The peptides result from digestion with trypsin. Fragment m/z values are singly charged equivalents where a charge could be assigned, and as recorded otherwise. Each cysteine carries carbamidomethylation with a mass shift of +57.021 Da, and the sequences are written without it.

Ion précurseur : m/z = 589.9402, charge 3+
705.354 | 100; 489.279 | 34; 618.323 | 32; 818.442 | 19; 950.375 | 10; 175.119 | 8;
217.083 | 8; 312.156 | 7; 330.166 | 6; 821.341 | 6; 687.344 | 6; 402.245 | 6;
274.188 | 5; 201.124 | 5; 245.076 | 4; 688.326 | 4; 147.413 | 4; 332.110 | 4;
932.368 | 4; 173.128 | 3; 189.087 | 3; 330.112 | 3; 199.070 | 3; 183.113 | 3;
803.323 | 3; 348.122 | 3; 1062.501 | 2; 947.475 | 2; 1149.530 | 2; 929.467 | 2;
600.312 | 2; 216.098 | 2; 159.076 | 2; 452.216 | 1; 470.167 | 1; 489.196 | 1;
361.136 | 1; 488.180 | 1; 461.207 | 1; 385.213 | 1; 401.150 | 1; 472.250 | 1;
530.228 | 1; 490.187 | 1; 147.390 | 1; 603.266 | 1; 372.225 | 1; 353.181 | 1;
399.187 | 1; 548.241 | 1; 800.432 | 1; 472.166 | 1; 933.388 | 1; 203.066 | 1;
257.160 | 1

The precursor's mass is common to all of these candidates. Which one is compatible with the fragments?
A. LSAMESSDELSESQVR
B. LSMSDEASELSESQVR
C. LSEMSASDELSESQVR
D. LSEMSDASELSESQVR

The answer is LSEMSASDELSESQVR, option C.

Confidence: secure, 99%
Fragment annotation: 159.08 is int(SA), 173.13 is a2, 175.12 is y1, 183.11 is b2-H2O, 189.09 is int(SE-CO), 199.07 is int(SE-H2O), 201.12 is b2, 203.07 is int(SD), 216.10 is int(SQ), 217.08 is int(SE), 245.08 is int(DE), 257.16 is y2-NH3, 274.19 is y2, 312.16 is b3-H2O, 330.11 is int(SEM-H2O), 330.17 is b3, 332.11 is int(SDE), 348.12 is int(SEM), 353.18 is y6++, 361.14 is int(SASD), 385.21 is y3-NH3, 402.25 is y3, 461.21 is b4, 472.25 is y4-NH3, 489.28 is y4, 530.23 is b5-H2O, 548.24 is b5, 600.31 is y5-H2O, 618.32 is y5, 687.34 is y6-H2O, 688.33 is y6-NH3, 705.35 is y6, 800.43 is y7-H2O, 803.32 is b8-H2O, 818.44 is y7, 821.34 is b8, 929.47 is y8-H2O, 932.37 is b9-H2O, 947.48 is y8, 950.38 is b9, 1062.50 is y9, 1149.53 is y10